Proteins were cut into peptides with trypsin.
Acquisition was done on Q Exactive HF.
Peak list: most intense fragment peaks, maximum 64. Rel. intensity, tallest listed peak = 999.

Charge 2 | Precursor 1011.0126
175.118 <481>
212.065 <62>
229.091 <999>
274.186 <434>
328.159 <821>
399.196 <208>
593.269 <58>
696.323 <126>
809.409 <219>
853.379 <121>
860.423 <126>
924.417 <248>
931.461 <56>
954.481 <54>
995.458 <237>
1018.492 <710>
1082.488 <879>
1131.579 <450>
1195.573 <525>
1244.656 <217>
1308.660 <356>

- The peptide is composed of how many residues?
  The peptide has 19 residues.

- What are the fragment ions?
  y1 at 175.118; y2 at 274.186; y5 at 593.269; y7 at 853.379; y8 at 924.417; y9 at 995.458; y10 at 1082.488; y11 at 1195.573; y12 at 1308.660; b2 at 229.091; b3 at 328.159; b4 at 399.196; y8-64 at 860.423; y9-64 at 931.461; y10-64 at 1018.492; y11-64 at 1131.579; y12-64 at 1244.656; b2-17 at 212.065; b7-17 at 696.323; b8-17 at 809.409

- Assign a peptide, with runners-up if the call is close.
  NNVANSLLISAALM(ox)GM(ox)DVR, probability 99%

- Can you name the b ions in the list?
  b2, b3 and b4.

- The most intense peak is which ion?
  Ion: b2. m/z: 229.091. Corresponds to the first 2 residues (NN), charge 1+.